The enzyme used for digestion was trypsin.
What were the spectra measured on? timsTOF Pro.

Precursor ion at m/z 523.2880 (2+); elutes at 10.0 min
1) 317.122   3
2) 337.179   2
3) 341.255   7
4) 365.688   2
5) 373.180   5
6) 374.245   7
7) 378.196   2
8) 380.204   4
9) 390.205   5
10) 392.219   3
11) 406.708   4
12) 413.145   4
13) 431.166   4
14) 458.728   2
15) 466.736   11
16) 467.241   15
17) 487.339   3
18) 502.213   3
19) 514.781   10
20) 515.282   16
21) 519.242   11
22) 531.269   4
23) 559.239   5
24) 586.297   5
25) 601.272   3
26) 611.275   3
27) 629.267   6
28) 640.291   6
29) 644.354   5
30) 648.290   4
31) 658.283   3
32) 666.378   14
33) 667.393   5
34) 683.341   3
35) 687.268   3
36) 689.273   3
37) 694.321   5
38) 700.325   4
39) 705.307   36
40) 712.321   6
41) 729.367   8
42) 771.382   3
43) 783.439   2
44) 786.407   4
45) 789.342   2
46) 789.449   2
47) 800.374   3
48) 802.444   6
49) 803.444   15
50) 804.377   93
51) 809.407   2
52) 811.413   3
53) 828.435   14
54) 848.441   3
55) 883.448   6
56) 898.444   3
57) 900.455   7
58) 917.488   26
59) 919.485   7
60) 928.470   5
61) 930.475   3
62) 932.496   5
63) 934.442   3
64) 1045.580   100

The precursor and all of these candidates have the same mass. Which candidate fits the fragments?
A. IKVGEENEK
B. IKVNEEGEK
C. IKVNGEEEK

A.

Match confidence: very likely, 90%
Annotated peaks: 804.377 = y7 | 705.307 = y6 | 519.242 = y4 | 466.736 = y8^2 | 341.255 = b3 | 390.205 = y3 | 648.290 = y5 | 502.213 = y4-17